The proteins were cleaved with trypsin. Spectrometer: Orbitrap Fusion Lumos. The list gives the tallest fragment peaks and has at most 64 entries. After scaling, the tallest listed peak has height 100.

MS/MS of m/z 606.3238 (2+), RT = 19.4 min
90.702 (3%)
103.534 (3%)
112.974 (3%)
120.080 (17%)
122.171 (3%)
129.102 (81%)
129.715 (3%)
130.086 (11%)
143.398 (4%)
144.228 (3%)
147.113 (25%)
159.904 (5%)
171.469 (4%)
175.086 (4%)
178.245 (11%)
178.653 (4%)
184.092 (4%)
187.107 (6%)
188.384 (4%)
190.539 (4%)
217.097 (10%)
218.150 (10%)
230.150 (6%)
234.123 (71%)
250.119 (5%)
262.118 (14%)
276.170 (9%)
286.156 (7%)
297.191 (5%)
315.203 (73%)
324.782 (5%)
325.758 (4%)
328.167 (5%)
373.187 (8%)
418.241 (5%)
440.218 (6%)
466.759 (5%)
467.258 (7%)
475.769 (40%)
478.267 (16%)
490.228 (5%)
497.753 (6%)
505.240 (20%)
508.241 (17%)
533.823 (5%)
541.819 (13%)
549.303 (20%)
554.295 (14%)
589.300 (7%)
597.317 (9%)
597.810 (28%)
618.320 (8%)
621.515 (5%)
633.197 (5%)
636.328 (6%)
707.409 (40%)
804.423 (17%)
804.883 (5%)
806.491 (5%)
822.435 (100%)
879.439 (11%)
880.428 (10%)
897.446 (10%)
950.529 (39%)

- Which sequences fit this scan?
  #1 NFKN[+0.9840]TKYPAK, 0.99

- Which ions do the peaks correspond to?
  147.113 → y1 +K
218.150 → y2 +A
315.203 → y3 +P
478.267 → y4 +Y
707.409 → y6 +TK
822.435 → y7 +N[+0.9840]
950.529 → y8 +K
475.769 → y8²⁺
549.303 → y9²⁺ +F
262.118 → b2 +NF
505.240 → b4 +KN[+0.9840]
897.446 → b7 +TKY
497.753 → b8²⁺ +P
129.102 → y1-H2O
130.086 → y1-NH3
297.191 → y3-H2O
804.423 → y7-H2O
466.759 → y8-H2O²⁺
467.258 → y8-NH3²⁺
373.187 → b3-NH3
879.439 → b7-H2O
880.428 → b7-NH3
440.218 → b7-H2O²⁺
234.123 → a2
597.317 → precursor-H2O²⁺
597.810 → precursor-NH3²⁺
230.150 → internal TK
276.170 → internal FK
508.241 → internal N[+0.9840]TKY
120.080 → Imm-F

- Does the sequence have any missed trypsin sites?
  2 missed: after K3 and K6.

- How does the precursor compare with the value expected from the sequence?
  The mass error is -1.3 ppm, as the calculated m/z is 606.3246.

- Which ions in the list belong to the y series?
  y1, y2, y3, y4, y6, y7, y8 and y9.